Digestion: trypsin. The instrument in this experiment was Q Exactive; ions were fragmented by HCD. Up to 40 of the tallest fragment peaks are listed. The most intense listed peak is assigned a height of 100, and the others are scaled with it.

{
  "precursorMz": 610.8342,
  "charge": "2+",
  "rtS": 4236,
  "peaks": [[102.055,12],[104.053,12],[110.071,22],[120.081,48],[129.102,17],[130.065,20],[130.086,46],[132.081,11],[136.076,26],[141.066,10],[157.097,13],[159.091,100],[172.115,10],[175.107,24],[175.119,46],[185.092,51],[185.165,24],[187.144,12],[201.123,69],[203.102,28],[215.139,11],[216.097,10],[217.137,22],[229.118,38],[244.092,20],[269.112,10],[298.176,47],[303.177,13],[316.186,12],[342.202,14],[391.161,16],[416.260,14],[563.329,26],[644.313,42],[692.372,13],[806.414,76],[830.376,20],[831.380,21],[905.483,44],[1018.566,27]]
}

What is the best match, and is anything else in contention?
TTLVNEFIQR (0.99)

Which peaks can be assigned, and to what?
175.119 -> y1, 303.177 -> y2, 416.260 -> y3, 563.329 -> y4, 692.372 -> y5, 806.414 -> y6, 905.483 -> y7, 1018.566 -> y8, 203.102 -> b2, 316.186 -> b3, 185.092 -> b2-18, 298.176 -> b3-18, 175.107 -> a2, 187.144 -> internal-TL-28, 215.139 -> internal-TL, 216.097 -> internal-NE-28, 244.092 -> internal-NE, 391.161 -> internal-NEF, 102.055 -> imm. E, 120.081 -> imm. F

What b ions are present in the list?
b2 and b3.

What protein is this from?
Aldehyde dehydrogenase (Bm1_51685, A0A1U7F3Y0), residues 265 to 274.